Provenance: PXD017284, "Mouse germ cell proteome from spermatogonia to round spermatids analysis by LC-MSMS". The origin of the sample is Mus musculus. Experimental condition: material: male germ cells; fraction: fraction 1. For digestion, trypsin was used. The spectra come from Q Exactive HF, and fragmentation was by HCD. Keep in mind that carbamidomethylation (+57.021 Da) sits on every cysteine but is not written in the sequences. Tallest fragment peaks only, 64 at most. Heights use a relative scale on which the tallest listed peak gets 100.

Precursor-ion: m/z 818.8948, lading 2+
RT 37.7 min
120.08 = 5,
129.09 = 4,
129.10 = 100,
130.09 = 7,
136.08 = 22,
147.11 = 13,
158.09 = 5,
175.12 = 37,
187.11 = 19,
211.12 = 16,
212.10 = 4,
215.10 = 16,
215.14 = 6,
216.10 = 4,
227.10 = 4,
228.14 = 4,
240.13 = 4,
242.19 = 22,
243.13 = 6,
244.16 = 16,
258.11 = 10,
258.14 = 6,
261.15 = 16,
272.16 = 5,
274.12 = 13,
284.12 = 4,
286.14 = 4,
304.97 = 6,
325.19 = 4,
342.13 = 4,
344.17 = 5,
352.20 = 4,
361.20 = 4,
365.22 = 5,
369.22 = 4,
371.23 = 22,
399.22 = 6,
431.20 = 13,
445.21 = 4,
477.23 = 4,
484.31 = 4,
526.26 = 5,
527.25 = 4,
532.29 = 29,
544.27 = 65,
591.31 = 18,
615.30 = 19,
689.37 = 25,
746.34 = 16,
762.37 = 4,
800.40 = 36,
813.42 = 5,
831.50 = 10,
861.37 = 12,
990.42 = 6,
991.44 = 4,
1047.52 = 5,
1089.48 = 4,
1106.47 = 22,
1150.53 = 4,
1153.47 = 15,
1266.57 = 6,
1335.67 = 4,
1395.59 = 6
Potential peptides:
1. LKEIYEN(deam)MAPGENK, 0.99
Mods: deamidation on N7 | Chemical formula: C71H113N17O25S | Error: -3.9 ppm | Backbone bonds with an ion: 11 of 13 | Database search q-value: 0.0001 | Source protein: 26S proteasome non-ATPase regulatory subunit 2 (Psmd2, Q8VDM4) | Location: 106-119 | Stretches of unproven order: P10-E12
Peak assignments: [(129.10, "y1-H2O"), (130.09, "y1-NH3"), (136.08, "Y immonium"), (147.11, "y1"), (242.19, "b2"), (261.15, "y2"), (284.12, "int(PGE)"), (371.23, "b3"), (431.20, "y8^2+"), (484.31, "b4"), (526.26, "y5-H2O"), (527.25, "y5-NH3"), (544.27, "y5"), (615.30, "y6"), (746.34, "y7"), (762.37, "y13^2+"), (861.37, "y8"), (990.42, "y9"), (1153.47, "y10"), (1266.57, "y11"), (1395.59, "y12")]